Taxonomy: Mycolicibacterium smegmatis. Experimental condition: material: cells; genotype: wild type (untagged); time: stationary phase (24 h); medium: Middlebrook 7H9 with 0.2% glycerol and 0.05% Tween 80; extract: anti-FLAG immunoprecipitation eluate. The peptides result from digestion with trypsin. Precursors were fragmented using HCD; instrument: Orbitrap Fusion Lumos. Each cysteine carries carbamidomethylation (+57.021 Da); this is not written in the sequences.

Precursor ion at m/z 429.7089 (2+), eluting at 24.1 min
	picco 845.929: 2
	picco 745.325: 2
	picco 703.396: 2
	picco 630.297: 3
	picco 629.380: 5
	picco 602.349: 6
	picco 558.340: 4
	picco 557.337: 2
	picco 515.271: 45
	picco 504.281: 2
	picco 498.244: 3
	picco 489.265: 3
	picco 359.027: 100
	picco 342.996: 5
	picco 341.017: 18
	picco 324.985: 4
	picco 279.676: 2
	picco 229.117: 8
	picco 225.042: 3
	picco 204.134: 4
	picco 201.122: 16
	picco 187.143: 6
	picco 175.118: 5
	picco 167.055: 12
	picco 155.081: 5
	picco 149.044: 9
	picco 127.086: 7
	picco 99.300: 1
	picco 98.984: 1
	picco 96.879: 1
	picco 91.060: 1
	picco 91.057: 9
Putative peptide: IDDPGWR
Assignment confidence: 0.95
Not ruled out: none
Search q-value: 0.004
Protein: Cytochrome D ubiquinol oxidase, subunit II (cydB, A0QXA7)
Assignments:
	picco 845.929: 2 <?>
	picco 745.325: 2 <y6>
	picco 703.396: 2 <?>
	picco 630.297: 3 <y5>
	picco 629.380: 5 <?>
	picco 602.349: 6 <?>
	picco 558.340: 4 <?>
	picco 557.337: 2 <?>
	picco 515.271: 45 <y4>
	picco 504.281: 2 <?>
	picco 498.244: 3 <y4-17>
	picco 489.265: 3 <?>
	picco 359.027: 100 <?>
	picco 342.996: 5 <?>
	picco 341.017: 18 <?>
	picco 324.985: 4 <?>
	picco 279.676: 2 <?>
	picco 229.117: 8 <b2>
	picco 225.042: 3 <?>
	picco 204.134: 4 <?>
	picco 201.122: 16 <a2>
	picco 187.143: 6 <?>
	picco 175.118: 5 <y1>
	picco 167.055: 12 <?>
	picco 155.081: 5 <?>
	picco 149.044: 9 <?>
	picco 127.086: 7 <?>
	picco 99.300: 1 <?>
	picco 98.984: 1 <?>
	picco 96.879: 1 <?>
	picco 91.060: 1 <?>
	picco 91.057: 9 <?>